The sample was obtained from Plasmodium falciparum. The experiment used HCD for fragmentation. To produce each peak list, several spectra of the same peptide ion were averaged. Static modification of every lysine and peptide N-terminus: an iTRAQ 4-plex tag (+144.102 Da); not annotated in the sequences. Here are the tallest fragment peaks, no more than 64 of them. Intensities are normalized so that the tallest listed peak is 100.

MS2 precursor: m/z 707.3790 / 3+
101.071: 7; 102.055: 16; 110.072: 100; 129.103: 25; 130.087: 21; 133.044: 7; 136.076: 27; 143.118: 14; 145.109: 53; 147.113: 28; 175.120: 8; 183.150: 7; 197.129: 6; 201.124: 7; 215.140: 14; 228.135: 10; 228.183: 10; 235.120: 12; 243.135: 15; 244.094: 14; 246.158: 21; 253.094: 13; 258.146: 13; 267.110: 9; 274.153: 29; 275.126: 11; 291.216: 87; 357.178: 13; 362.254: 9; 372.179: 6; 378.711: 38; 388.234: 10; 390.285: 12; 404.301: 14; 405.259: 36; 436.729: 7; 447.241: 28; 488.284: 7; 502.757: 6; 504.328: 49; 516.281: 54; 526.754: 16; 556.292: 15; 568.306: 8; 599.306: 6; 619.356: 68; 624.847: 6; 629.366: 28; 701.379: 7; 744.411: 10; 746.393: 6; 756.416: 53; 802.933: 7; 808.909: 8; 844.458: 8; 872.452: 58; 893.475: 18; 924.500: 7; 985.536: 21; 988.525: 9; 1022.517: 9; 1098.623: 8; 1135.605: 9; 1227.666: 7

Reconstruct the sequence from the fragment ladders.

The 3+ precursor at m/z 707.3790 corresponds to a neutral mass of 2119.115 Da.

y series, C-terminal end first, starting from the mass of water plus a proton (19.018):
y1 291.216: +272.198 = K(+144.10)
y2 405.259: +114.043 = N
y3 504.328: +99.069 = V
y4 619.356: +115.028 = D
y5 756.416: +137.060 = H
y6 893.475: +137.059 = H
y7 1022.517: +129.042 = E
y8 1135.605: +113.088 = L/I
Step from the last y ion to MH+: 984.52 = a gap, not read here

Start at 1.007 (a proton) and follow the b series from the N-terminus:
b1 274.153: +273.146 = E with the terminal +144.10
b3 516.281: +242.128 = a gap consistent with E + L/I
b4 629.366: +113.085 = L/I
b6 872.452: +243.086 = a gap consistent with D + Q, or E + N, or G + W
b7 985.536: +113.084 = L/I
b8 1098.623: +113.087 = L/I
b9 1227.666: +129.043 = E

So far the sequence reads E<gap 242.128>L<gap 243.086>LLEHHDVNK, with masses in place of the unread parts. Mass does not tell L from I, so L stands for either.

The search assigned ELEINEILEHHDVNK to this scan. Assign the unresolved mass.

Gap 242.128 -> LE (242.127)
Gap 243.086 -> NE (243.086)
Its calculated mass is 2119.115 Da, and the precursor gives 2119.115.

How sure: 99%
Annotated peaks: [(291.216, "y1"), (405.259, "y2"), (504.328, "y3"), (619.356, "y4"), (756.416, "y5"), (378.711, "y5++"), (893.475, "y6"), (447.241, "y6++"), (1022.517, "y7"), (1135.605, "y8"), (568.306, "y8++"), (624.847, "y9++"), (746.393, "y11++"), (802.933, "y12++"), (274.153, "b1"), (516.281, "b3"), (629.366, "b4"), (872.452, "b6"), (985.536, "b7"), (1098.623, "b8"), (1227.666, "b9"), (808.909, "b12++"), (388.234, "y2-NH3"), (502.757, "y7-H2O++"), (246.158, "a1"), (488.284, "a3"), (844.458, "a6"), (701.379, "precursor-H2O+++"), (215.140, "internal LE-CO"), (228.135, "internal IN"), (243.135, "internal LE"), (244.094, "internal NE"), (253.094, "internal HD"), (267.110, "internal EH"), (275.126, "internal HH"), (357.178, "internal EIN"), (102.055, "immonium E"), (110.072, "immonium H"), (145.109, "whole tag")]